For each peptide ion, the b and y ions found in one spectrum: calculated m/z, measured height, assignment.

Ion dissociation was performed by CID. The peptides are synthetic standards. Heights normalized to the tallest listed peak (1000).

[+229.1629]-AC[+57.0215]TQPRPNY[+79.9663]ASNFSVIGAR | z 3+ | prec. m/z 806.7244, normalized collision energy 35
246.16 (20) <y2+>
258.17 (10) <y5++>
301.21 (100) <b1+>
303.18 (100) <y3+>
375.22 (20) <y7++>
416.26 (170) <y4+>
432.24 (30) <y8++>
461.24 (130) <b2+>
472.25 (790) <b6++>
475.76 (50) <y9++>
511.27 (40) <y10++>
515.33 (100) <y5+>
520.78 (60) <b7++>
562.29 (180) <b3+>
577.80 (120) <b8++>
602.36 (230) <y6+>
632.79 (30) <y11++>
689.81 (110) <y12++>
690.34 (800) <b4+>
699.32 (150) <b9++>
734.83 (230) <b10++>
738.34 (250) <y13++>
749.43 (210) <y7+>
778.35 (330) <b11++>
787.40 (240) <b5+>
816.39 (110) <y14++>
835.37 (360) <b12++>
863.47 (150) <y8+>
864.91 (1000) <y15++>
908.91 (240) <b13++>
928.94 (80) <y16++>
943.50 (720) <b6+>
950.51 (160) <y9+>
952.42 (240) <b14++>
979.47 (160) <y17++>
1001.96 (170) <b15++>
1021.54 (210) <y10+>
1040.55 (150) <b7+>
1058.50 (300) <b16++>
1059.48 (170) <y18++>
1087.01 (260) <b17++>
1122.53 (490) <b18++>
1154.59 (20) <b8+>
1264.57 (60) <y11+>
1378.62 (60) <y12+>
1397.62 (20) <b9+>
1475.67 (470) <y13+>

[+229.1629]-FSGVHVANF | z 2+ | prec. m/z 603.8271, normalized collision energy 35
280.13 (50) <y2+>
351.17 (30) <y3+>
377.24 (10) <b1+>
379.21 (1000) <b5++>
415.71 (20) <y8++>
428.75 (780) <b6++>
450.23 (70) <y4+>
464.27 (40) <b7++>
464.27 (800) <b2+>
521.29 (820) <b3+>
587.29 (100) <y5+>
620.36 (310) <b4+>
757.42 (270) <b5+>
856.49 (200) <b6+>
927.52 (90) <b7+>

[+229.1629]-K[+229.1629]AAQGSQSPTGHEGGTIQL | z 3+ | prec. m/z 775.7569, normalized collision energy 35
260.16 (74) <y2+>
294.22 (37) <b1++>
365.25 (74) <b3++>
373.24 (37) <y3+>
429.28 (148) <b4++>
456.23 (37) <y9++>
457.79 (185) <b5++>
474.29 (74) <y4+>
501.31 (148) <b6++>
531.31 (111) <y5+>
555.28 (37) <y11++>
565.34 (519) <b7++>
587.43 (333) <b1+>
588.34 (185) <y6+>
598.80 (296) <y12++>
608.86 (815) <b8++>
657.38 (222) <b9++>
658.47 (148) <b2+>
662.83 (148) <y13++>
706.34 (259) <y14++>
707.91 (778) <b10++>
717.38 (481) <y7+>
729.50 (185) <b3+>
734.85 (185) <y15++>
736.42 (370) <b11++>
804.95 (703) <b12++>
834.40 (111) <y17++>
854.44 (111) <y8+>
857.56 (74) <b4+>
869.92 (963) <y18++>
897.98 (296) <b14++>
911.46 (111) <y9+>
914.58 (222) <b5+>
926.49 (296) <b15++>
977.01 (333) <b16++>
1001.61 (111) <b6+>
1012.51 (37) <y10+>
1033.56 (1000) <b17++>
1097.58 (185) <b18++>
1109.56 (148) <y11+>
1129.67 (74) <b7+>
1196.59 (74) <y12+>
1216.70 (37) <b8+>
1411.68 (74) <y14+>

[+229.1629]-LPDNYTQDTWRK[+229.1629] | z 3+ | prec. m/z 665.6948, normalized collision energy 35
343.25 (160) <b1+>
376.28 (70) <y1+>
410.26 (290) <y4++>
467.77 (20) <y5++>
532.38 (20) <y2+>
555.33 (160) <b3+>
582.32 (20) <y7++>
669.38 (20) <b4+>
720.88 (550) <y9++>
778.39 (30) <y10++>
810.40 (40) <b11++>
819.50 (130) <y4+>
826.92 (1000) <y11++>
832.44 (40) <b5+>
933.49 (20) <b6+>
934.53 (30) <y5+>
1062.59 (10) <y6+>
1176.57 (90) <b8+>
1277.62 (10) <b9+>

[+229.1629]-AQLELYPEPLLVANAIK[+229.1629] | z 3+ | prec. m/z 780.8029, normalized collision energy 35
301.21 (22) <b1+>
376.28 (844) <y1+>
422.78 (22) <y6++>
489.36 (1000) <y2+>
542.35 (22) <b3+>
560.40 (178) <y3+>
584.39 (111) <y9++>
671.39 (67) <b4+>
674.44 (422) <y4+>
697.43 (244) <y11++>
745.48 (311) <y5+>
784.48 (111) <b5+>
844.55 (156) <y6+>
947.54 (555) <b6+>
957.63 (22) <y7+>
1167.77 (44) <y9+>
1173.64 (200) <b8+>
1383.77 (44) <b10+>
1496.86 (44) <b11+>
1595.92 (22) <b12+>

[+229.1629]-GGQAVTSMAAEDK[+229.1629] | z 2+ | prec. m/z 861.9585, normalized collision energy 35
287.19 (30) <b1+>
344.21 (60) <b2+>
376.28 (980) <y1+>
472.27 (300) <b3+>
490.75 (10) <y7++>
491.30 (300) <y2+>
543.31 (420) <b4+>
620.35 (200) <y3+>
642.38 (590) <b5+>
690.36 (20) <y11++>
691.38 (500) <y4+>
743.42 (330) <b6+>
762.42 (310) <y5+>
830.46 (700) <b7+>
893.46 (180) <y6+>
961.50 (200) <b8+>
980.49 (330) <y7+>
1032.53 (220) <b9+>
1081.54 (650) <y8+>
1103.57 (190) <b10+>
1180.61 (210) <y9+>
1232.61 (260) <b11+>
1251.65 (190) <y10+>
1347.64 (1000) <b12+>
1379.70 (30) <y11+>
1436.73 (20) <y12+>

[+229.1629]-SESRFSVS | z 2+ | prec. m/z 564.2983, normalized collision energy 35
205.12 (30) <y2+>
317.20 (100) <b1+>
345.19 (390) <b4++>
418.73 (220) <b5++>
439.22 (30) <y4+>
446.24 (680) <b2+>
462.24 (790) <b6++>
511.78 (1000) <b7++>
533.28 (480) <b3+>
595.32 (40) <y5+>
682.35 (800) <y6+>
689.38 (40) <b4+>
811.39 (90) <y7+>
836.45 (10) <b5+>
923.48 (70) <b6+>
1022.55 (20) <b7+>

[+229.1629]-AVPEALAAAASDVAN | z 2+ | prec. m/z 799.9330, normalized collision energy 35
301.21 (111) <b1+>
400.28 (389) <b2+>
418.19 (111) <y4+>
505.23 (333) <y5+>
576.26 (333) <y6+>
626.37 (278) <b4+>
647.30 (778) <y7+>
697.41 (167) <b5+>
718.34 (167) <y8+>
789.37 (278) <y9+>
810.49 (278) <b6+>
881.53 (333) <b7+>
902.46 (111) <y10+>
952.57 (667) <b8+>
973.49 (111) <y11+>
1023.60 (1000) <b9+>
1094.64 (500) <b10+>
1181.67 (56) <b11+>
1199.59 (500) <y13+>
1298.66 (111) <y14+>

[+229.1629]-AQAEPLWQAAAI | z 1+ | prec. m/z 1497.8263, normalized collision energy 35
429.27 (30) <b2+>
500.30 (60) <b3+>
629.35 (490) <b4+>
726.40 (70) <b5+>
839.48 (310) <b6+>
869.49 (90) <y8+>
998.53 (20) <y9+>
1025.56 (420) <b7+>
1153.62 (630) <b8+>
1197.63 (10) <y11+>
1224.66 (610) <b9+>
1295.69 (880) <b10+>
1366.73 (1000) <b11+>

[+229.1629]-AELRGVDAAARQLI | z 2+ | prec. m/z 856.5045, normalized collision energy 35
301.21 (20) <b1+>
430.25 (60) <b2+>
485.78 (30) <b7++>
529.35 (20) <y4+>
543.33 (30) <b3+>
556.82 (10) <b9++>
585.34 (90) <y11++>
592.34 (10) <b10++>
600.38 (20) <y5+>
641.88 (230) <y12++>
670.39 (210) <b11++>
671.42 (20) <y6+>
699.44 (70) <b4+>
706.40 (10) <y13++>
734.42 (100) <b12++>
742.46 (1000) <y7+>
756.46 (40) <b5+>
790.96 (280) <b13++>
970.55 (980) <b7+>
1013.57 (90) <y10+>
1041.59 (20) <b8+>
1112.63 (20) <b9+>
1183.66 (20) <b10+>
1282.76 (40) <y12+>

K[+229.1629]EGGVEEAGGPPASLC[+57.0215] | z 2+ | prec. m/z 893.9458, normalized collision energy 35
292.13 (20) <y2+>
379.16 (30) <y3+>
487.31 (40) <b2+>
515.27 (20) <b8++>
544.33 (60) <b3+>
547.25 (60) <y5+>
601.35 (20) <b4+>
644.31 (790) <y6+>
669.35 (80) <b12++>
700.42 (90) <b5+>
701.33 (230) <y7+>
704.87 (170) <b13++>
748.38 (550) <b14++>
758.35 (200) <y8+>
804.93 (1000) <b15++>
829.39 (270) <y9+>
958.43 (210) <y10+>
1029.54 (320) <b8+>
1086.56 (200) <b9+>
1087.47 (280) <y11+>
1143.58 (620) <b10+>
1186.54 (20) <y12+>
1240.64 (60) <b11+>
1243.56 (10) <y13+>
1300.58 (30) <y14+>
1408.73 (80) <b13+>
1495.76 (40) <b14+>
1608.84 (10) <b15+>